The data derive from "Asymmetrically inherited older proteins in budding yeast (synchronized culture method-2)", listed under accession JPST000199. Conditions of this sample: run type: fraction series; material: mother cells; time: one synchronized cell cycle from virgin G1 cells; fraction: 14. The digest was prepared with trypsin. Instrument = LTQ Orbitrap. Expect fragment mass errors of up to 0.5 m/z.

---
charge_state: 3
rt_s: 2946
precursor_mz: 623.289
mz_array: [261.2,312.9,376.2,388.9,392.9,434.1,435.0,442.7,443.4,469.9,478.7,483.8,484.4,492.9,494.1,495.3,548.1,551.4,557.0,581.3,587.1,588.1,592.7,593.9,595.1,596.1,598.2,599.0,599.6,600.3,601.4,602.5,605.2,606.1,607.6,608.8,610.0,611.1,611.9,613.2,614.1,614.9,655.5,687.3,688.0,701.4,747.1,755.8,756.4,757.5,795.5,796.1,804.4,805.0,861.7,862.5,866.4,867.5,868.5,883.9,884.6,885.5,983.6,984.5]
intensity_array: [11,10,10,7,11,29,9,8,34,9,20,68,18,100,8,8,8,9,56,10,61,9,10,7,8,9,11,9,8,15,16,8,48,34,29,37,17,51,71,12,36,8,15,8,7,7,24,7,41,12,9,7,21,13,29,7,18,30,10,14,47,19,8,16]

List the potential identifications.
{"HSHYVC(cam)TVQTC(cam)LDNK(+6)": "almost certain, 99%"}

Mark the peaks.
655.5 is y5; 756.4 is y6; 884.6 is y7; 983.6 is y8; 312.9 is b5 2+; 392.9 is b6 2+; 984.5 is b8; 557.0 is b9 2+; 607.6 is b10 2+; 687.3 is b11 2+; 757.5 is y6 isotope

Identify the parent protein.
E3 ubiquitin-protein ligase HEL2 (HEL2, Q05580), residues 275 to 289.

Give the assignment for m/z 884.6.
The ion y7 accounts for m/z 884.6: the last 7 residues (QTCLDNK), charge 1+.

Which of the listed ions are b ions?
b5, b6, b8, b9, b10 and b11.